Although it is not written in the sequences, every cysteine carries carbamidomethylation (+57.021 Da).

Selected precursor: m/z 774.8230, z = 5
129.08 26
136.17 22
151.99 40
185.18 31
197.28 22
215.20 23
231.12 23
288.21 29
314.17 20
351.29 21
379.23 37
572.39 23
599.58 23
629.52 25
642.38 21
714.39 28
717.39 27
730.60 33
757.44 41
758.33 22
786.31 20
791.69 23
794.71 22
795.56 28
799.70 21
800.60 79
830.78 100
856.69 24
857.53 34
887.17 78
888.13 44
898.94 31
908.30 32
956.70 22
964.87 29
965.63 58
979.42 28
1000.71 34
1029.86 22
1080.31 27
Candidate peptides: {"GLAHPLKPVVMLGNNGLTEGVLAEIEQALEHHELIK": "90%"}
Calculated monoisotopic mass: 3869.0873 Da; Precursor error: -2.2 ppm; Observed mass: 3869.079 Da; Order taken from the database: G1-H4, P5-K7, P8-M11, L12-L17, E19-V21, A23-E24, I25-K36
Explained peaks:
m/z 129.08: y1-H2O
m/z 351.29: a4
m/z 379.23: b4
m/z 572.39: b11^2
m/z 717.39: b7
m/z 730.60: y12^2
m/z 830.78: y14^2
m/z 856.69: b17^2
m/z 887.17: y15^2
m/z 1029.86: y18^2
m/z 1080.31: y19^2

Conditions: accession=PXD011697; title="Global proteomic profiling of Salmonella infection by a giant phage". The sample: organism: Salmonella enterica serovar Typhimurium; material: cells; medium: M9CA medium with glucose. Enzymatic digestion was performed using trypsin. Spectra were acquired on Orbitrap Fusion Lumos. MS2 resolution: low (0.5 m/z tolerance).